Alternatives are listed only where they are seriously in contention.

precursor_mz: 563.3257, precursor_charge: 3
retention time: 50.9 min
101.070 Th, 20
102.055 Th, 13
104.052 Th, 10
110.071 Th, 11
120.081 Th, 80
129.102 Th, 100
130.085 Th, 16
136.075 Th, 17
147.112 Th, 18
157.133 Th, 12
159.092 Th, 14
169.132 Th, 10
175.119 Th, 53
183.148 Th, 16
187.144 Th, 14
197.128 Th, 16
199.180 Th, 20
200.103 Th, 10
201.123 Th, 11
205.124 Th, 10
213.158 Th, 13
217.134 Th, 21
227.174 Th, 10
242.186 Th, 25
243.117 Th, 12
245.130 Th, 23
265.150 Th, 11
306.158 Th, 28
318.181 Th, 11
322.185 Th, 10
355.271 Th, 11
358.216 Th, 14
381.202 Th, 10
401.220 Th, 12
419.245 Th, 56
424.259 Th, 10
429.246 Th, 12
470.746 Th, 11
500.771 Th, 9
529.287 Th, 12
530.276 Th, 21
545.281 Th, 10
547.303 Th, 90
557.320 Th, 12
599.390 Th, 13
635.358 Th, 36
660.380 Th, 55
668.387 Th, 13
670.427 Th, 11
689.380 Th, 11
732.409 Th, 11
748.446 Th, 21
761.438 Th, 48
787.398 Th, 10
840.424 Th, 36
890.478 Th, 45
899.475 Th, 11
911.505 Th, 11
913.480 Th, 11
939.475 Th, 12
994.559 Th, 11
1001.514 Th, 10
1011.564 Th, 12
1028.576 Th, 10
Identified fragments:
  101.07 immonium Q
  102.06 immonium E
  104.05 immonium M
  169.13 b3-H2O^2
  175.12 y1
  200.10 internal AQ
  217.13 internal LM-CO
  242.19 b2
  245.13 internal LM
  306.16 y2
  322.19 y5-NH3^2
  355.27 b3
  358.22 internal LML
  419.25 y3
  500.77 y8-H2O^2
  529.29 y4-H2O
  530.28 y4-NH3
  545.28 y9^2
  547.30 y4
  557.32 prec-H2O^3
  599.39 b5
  635.36 b11^2
  660.38 y5
  670.43 b6
  761.44 y6
  890.48 y7
  1001.51 y8-NH3
  1011.56 b9-NH3
  1028.58 b9
ID: LKLMLAQETLQLMR (confidence 99%)
PTMs: none; Calculated mass: 1686.9525 Da; Intensity explained: 53%; Residues whose order the peaks leave open: L1-K2, M4-L5

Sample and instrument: Sample details: run type: standard. Fragmented by HCD. Material: synthetic peptides.